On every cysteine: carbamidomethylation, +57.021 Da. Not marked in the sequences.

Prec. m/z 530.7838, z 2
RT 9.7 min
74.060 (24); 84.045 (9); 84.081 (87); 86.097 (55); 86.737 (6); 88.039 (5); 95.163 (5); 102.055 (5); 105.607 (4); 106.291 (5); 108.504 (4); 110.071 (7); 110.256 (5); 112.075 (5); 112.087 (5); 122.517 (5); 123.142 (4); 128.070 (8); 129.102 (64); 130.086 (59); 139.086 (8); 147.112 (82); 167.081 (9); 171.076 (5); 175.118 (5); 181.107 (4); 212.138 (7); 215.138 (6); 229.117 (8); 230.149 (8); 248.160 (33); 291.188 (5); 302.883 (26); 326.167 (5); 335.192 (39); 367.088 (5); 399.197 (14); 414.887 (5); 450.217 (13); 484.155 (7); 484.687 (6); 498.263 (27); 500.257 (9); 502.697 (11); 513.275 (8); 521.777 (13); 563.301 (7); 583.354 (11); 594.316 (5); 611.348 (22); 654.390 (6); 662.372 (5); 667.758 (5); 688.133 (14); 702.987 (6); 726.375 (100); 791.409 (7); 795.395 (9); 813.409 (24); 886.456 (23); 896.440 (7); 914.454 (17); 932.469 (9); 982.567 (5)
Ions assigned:
m/z 74.060: imm. T
m/z 84.045: imm. E-H2O
m/z 84.081: imm. K-NH3
m/z 86.097: imm. L/I
m/z 88.039: imm. D
m/z 102.055: imm. E
m/z 112.087: imm. R-NH3
m/z 129.102: y1-H2O
m/z 130.086: y1-NH3
m/z 147.112: y1
m/z 229.117: int. EV
m/z 230.149: y2-H2O
m/z 248.160: y2
m/z 335.192: y3
m/z 399.197: b3
m/z 450.217: y4
m/z 498.263: b4
m/z 521.777: parent-H2O++
m/z 563.301: y5
m/z 583.354: a5
m/z 594.316: b5-NH3
m/z 611.348: b5
m/z 662.372: y6
m/z 726.375: b6
m/z 791.409: y7
m/z 795.395: b7-H2O
m/z 813.409: b7
m/z 886.456: a8
m/z 896.440: b8-H2O
m/z 914.454: b8
Call: (ac)-RAEVLDSTK
Conf.: more likely than not, 80%
Not ruled out: none in contention
Neutral mass: 1059.553 Da

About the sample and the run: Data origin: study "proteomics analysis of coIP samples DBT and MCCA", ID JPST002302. The sample analysed here came from Mus musculus. Recorded for this sample: treatment: anti-DBT antibody pull-down. Digested with trypsin. Mass spectrometer Q Exactive, fragmentation HCD.